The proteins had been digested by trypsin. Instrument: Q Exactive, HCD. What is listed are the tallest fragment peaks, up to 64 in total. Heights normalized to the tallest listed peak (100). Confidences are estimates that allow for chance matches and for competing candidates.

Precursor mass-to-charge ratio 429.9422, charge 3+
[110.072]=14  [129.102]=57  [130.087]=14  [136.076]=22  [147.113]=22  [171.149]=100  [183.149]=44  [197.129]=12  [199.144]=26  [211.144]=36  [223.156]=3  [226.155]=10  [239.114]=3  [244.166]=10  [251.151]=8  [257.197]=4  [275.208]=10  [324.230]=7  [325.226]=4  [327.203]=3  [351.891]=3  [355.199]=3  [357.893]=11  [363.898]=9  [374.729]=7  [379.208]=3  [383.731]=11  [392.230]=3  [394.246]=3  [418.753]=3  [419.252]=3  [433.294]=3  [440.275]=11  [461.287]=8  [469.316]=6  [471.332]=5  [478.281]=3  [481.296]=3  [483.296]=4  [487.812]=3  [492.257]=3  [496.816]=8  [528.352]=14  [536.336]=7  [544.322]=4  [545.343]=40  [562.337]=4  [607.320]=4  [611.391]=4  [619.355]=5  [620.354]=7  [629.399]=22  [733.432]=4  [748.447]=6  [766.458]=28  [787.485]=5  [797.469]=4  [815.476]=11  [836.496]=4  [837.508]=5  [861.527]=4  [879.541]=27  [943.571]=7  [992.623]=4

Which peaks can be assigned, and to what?
H immonium 110.072, y1-H2O 129.102, y1-NH3 130.087, y1 147.113, a2 171.149, int(PI-CO) 183.149, int(VP) 197.129, b2 199.144, int(PI) 211.144, int(IH-CO) 223.156, int(HT) 239.114, int(IH) 251.151, y2-H2O 257.197, y2 275.208, int(PII) 324.230, int(PVK) 325.226, int(TGPV) 355.199, y10+++ 363.898, y7-H2O++ 374.729, y7++ 383.731, y8++ 440.275, int(PIIH) 461.287, y4 471.332, y9-H2O++ 487.812, y9++ 496.816, y5 528.352, y10-H2O++ 536.336, y10++ 545.343, int(PIIHT) 562.337, y6-H2O 611.391, int(PIIHTG) 619.355, y6 629.399, y7-H2O 748.447, y7 766.458, y8-H2O 861.527, y8 879.541, y9 992.623

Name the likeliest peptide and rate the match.
VVPIIHTGPVKK (near certain, 99%)